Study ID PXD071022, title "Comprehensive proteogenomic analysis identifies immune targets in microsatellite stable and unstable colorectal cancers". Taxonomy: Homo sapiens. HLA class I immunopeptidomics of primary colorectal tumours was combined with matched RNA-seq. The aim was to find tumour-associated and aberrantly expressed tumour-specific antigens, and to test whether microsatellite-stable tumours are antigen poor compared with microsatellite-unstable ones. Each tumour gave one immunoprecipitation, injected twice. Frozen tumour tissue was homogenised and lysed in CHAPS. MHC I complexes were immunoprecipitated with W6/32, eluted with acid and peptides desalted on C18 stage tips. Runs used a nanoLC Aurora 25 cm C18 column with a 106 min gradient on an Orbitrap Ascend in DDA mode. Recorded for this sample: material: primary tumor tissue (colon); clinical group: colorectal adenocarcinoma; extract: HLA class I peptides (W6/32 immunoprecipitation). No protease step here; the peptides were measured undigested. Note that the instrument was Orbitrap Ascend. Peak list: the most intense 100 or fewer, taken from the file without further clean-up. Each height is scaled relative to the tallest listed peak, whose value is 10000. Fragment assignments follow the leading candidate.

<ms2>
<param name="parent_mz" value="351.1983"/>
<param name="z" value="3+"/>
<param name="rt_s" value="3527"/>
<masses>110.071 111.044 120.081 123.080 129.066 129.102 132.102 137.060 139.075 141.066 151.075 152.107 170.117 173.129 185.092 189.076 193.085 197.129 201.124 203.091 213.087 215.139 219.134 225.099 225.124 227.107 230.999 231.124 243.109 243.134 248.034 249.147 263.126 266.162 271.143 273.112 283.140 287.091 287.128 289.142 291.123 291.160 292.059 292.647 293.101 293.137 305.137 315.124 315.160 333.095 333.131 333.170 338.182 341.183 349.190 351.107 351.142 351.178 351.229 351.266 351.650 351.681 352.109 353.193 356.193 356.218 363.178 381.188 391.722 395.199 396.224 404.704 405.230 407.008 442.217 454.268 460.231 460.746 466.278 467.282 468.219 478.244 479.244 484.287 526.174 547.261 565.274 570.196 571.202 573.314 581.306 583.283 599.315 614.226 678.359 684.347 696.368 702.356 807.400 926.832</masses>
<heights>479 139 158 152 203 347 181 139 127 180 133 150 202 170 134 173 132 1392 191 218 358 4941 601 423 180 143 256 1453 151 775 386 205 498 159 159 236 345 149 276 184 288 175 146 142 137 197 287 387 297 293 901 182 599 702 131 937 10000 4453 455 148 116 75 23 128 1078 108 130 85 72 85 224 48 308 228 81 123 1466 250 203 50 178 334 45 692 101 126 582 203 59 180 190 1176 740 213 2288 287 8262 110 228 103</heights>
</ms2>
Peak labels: 132.102 = y1 | 219.134 = y2 | 356.193 = y3 | 484.287 = y4 | 599.315 = y5 | 696.368 = y6 | 405.230 = y7(2+) | 243.134 = b2 | 356.218 = b3 | 460.746 = b8(2+) | 201.124 = y2-18 | 338.182 = y3-18 | 466.278 = y4-18 | 581.306 = y5-18 | 678.359 = y6-18 | 396.224 = y7-18(2+) | 225.124 = b2-18 | 215.139 = a2 | 185.092 = PD-28 internal | 213.087 = PD internal | 225.099 = HS internal | 266.162 = KH internal | 341.183 = PDK internal | 353.193 = KHS internal | 381.188 = DKH internal | 454.268 = LPDK internal | 468.219 = DKHS internal | 478.244 = PDKH internal | 565.274 = PDKHS internal | 110.071 = immonium H | 467.282 = y4-18 M+1 | 479.244 = PDKH internal M+1
Interpretation: LELPDKHSL (confidence 99%)
Calculated mass: 1050.5710 Da
Share of listed intensity explained: 44%
Cleavages seen: 7 of 8
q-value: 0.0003
From protein: Ribosomal protein uL30-like (RPL7L1, Q6DKI1)
Species: Homo sapiens
Measured neutral mass: 1050.573 Da
Residues whose order the peaks leave open: L1-E2